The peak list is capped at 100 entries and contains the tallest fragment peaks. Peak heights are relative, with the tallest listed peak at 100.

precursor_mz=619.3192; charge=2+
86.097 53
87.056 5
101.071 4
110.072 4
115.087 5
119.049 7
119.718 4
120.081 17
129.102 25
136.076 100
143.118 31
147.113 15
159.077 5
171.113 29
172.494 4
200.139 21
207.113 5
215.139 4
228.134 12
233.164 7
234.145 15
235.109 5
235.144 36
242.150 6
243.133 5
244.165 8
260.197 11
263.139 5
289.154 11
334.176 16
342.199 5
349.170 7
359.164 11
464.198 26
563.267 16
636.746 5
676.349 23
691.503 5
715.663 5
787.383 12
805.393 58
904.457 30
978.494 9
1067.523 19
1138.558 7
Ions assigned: 147.113 y1; 234.145 y2; 349.170 y3; 464.198 y4; 563.267 y5; 676.349 y6; 805.393 y7; 904.457 y8; 1067.523 y9; 1138.558 y10; 171.113 b2; 334.176 b3; 129.102 y1-H2O; 787.383 y7-H2O; 143.118 a2; 207.113 internal AY-CO; 215.139 internal EL-CO; 235.109 internal AY; 235.144 internal YV-CO; 243.133 internal EL; 263.139 internal YV; 342.199 internal VEL; 86.097 imm(L/I); 136.076 imm(Y)
Peptide matches:
1) VAYVELVDDSK	0.99
Error: +0.1 ppm; Explained intensity: 76%; Backbone bonds with an ion: 10 of 10; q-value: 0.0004; Protein match: MG2 domain-containing protein (Fjoh_1434, A5FK07); Position in protein: 66-76; Residues the ladder does not order: none

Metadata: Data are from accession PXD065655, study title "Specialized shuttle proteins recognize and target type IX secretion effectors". The sample material stems from Flavobacterium johnsoniae. Proteolysis was carried out with trypsin. Source instrument: Q Exactive Plus. Processing: isotope clusters collapsed and converted to charge 1; other peaks left as measured.